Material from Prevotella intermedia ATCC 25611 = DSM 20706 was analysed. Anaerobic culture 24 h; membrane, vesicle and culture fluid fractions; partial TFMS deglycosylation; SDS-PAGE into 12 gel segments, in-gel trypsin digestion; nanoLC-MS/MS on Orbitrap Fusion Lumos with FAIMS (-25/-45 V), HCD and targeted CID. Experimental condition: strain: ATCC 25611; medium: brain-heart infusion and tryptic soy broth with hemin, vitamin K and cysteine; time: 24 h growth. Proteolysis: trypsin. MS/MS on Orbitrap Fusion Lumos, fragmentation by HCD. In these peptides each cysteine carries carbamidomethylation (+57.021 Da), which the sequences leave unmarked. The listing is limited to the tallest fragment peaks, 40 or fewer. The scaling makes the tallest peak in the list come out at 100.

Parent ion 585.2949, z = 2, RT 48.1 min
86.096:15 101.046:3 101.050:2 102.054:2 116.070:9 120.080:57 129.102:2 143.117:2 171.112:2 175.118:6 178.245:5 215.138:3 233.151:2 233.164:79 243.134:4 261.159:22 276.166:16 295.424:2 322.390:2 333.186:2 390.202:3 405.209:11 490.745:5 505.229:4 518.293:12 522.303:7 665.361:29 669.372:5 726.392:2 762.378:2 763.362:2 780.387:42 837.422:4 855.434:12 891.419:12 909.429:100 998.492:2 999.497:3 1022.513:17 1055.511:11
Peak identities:
175.118,y1
276.166,y2
405.209,y3
518.293,y4
665.361,y5
333.186,y5^2+
780.387,y6
909.429,y7
1022.513,y8
261.159,b2
390.202,b3
505.229,b4
762.378,y6-H2O
763.362,y6-NH3
891.419,y7-H2O
233.164,a2
215.138,LE-CO internal
243.134,LE internal
86.096,imm L/I
102.054,imm E
120.080,imm F
Putative peptide: FLEDFLETR
Chance of being right: 99%
Also possible: nothing close
PTMs: none
Calculated monoisotopic mass: 1168.5764 Da
Precursor mass error: -1.0 ppm
Intensity explained: 84%
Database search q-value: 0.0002
From protein: Adenylosuccinate synthetase (purA, A0A2G8ICI1)
Location: 400-408
Measured neutral mass: 1168.575 Da
Order not fixed by the main ion series: none